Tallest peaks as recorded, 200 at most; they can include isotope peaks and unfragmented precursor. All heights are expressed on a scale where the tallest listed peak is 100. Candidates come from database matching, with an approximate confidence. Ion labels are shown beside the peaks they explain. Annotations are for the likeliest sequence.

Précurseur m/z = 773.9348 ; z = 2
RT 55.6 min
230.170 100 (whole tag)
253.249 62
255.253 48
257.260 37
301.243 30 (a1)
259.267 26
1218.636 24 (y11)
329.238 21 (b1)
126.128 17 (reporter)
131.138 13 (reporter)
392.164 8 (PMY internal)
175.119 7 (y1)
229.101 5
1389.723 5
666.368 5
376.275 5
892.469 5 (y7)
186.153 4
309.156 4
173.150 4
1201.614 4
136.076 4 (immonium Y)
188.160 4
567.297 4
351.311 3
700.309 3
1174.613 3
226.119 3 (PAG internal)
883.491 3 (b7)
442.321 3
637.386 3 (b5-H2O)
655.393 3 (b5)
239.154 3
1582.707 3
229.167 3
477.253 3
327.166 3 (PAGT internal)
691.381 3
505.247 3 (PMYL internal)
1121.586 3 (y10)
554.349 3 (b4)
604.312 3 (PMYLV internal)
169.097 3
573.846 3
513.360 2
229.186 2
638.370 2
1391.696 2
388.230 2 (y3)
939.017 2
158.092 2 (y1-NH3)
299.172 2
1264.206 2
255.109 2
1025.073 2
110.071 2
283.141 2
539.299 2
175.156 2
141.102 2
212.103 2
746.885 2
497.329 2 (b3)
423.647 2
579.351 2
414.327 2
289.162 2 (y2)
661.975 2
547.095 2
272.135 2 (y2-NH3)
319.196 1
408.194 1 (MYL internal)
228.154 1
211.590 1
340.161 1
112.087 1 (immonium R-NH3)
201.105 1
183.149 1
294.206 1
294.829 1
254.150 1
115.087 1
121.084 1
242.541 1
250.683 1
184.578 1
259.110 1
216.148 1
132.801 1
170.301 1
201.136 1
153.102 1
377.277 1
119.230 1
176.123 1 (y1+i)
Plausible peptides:
#1 (tmt)-VPAGTPMYLVNR | 99%
Modified residues: a TMT 6/10/11-plex tag on the N-terminus; Monoisotopic mass: 1545.8540 Da; Mass error: +0.7 ppm; Explained intensity: 46%; Bond coverage: 9 of 11; Taxon: Pisum sativum; Precursor neutral mass: 1545.855 Da

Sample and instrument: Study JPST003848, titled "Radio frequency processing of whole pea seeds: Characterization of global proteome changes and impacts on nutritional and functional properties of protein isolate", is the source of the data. The sample material stems from Lathyrus oleraceus subsp. oleraceus. Proteins were subjected to digestion with trypsin. Spectrometer: Q Exactive.